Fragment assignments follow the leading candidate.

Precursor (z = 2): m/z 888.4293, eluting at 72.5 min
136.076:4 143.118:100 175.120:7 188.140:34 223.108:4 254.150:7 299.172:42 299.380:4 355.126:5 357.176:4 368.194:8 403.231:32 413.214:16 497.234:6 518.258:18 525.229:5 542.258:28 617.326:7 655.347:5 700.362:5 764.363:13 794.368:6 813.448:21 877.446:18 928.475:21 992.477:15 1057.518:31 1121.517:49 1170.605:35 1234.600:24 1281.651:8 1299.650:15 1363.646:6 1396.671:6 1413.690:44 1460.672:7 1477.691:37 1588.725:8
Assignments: 175.12 is y(1) | 403.23 is y(3) | 518.26 is y(4) | 617.33 is y(5) | 764.36 is y(6) | 877.45 is y(7) | 992.48 is y(8) | 1121.52 is y(9) | 1234.60 is y(10) | 1363.65 is y(11) | 1477.69 is y(12) | 299.17 is b(2) | 413.21 is b(3) | 542.26 is b(4) | 655.35 is b(5) | 700.36 is y(6)-CH4SO | 813.45 is y(7)-CH4SO | 928.48 is y(8)-CH4SO | 1057.52 is y(9)-CH4SO | 1170.61 is y(10)-CH4SO | 1299.65 is y(11)-CH4SO | 1413.69 is y(12)-CH4SO | 1460.67 is y(12)-NH3 | 1588.73 is y(13)-NH3 | 794.37 is y(13)-H2O(2+) | 525.23 is b(4)-NH3 | 143.12 is a(1) | 357.18 is internal-NEI
Proposed sequence: (cam)-LQNEIEDLM(ox)VDVER
Probability: 0.65

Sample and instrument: Derived from Mus musculus. The sample was digested using trypsin. MS used: Q Exactive.